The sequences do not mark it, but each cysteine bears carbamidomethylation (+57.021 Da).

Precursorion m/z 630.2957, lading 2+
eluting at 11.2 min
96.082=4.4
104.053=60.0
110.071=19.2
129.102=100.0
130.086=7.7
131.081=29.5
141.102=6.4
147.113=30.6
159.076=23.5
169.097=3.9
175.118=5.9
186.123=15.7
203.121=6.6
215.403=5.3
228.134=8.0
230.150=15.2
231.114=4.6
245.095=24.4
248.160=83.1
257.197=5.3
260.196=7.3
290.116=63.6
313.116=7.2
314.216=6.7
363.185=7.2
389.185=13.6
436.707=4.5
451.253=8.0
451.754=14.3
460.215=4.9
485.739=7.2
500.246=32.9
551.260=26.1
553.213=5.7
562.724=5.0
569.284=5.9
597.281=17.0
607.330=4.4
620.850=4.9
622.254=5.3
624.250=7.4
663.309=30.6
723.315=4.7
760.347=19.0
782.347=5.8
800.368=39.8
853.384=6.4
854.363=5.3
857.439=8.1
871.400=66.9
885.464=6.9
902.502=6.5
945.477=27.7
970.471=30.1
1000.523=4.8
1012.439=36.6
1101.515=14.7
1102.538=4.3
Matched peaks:
147.113 y1 +K
248.160 y2 +T
363.185 y3 +D
500.246 y4 +H
663.309 y5 +Y
800.368 y6 +H
871.400 y7 +A
970.471 y8 +V
485.739 y8(2+)
1101.515 y9 +M
551.260 y9(2+)
159.076 b2 +SA
290.116 b3 +M
389.185 b4 +V
597.281 b6 +AH
760.347 b7 +Y
1012.439 b9 +HD
129.102 y1-H2O
130.086 y1-NH3
230.150 y2-H2O
131.081 a2
569.284 a6
203.121 int MV-CO
231.114 int MV
553.213 int HYHD
104.053 imm. M
110.071 imm. H
Top candidate: SAMVAHYHDTK
P(correct): 99%
Could also be: none
Modified residues: none
Molecular formula: C54H82N16O17S
Intensity explained: 77%
Backbone bonds with an ion: 9 of 10
Taxon: Nasonia vitripennis
Neutral mass: 1258.577 Da
Order taken from the database: S1-A2

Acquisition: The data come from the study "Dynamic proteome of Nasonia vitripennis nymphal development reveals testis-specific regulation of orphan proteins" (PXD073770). Material from Nasonia vitripennis was analysed. Proteins were proteolysed with trypsin. The measurements were made on Q Exactive HF.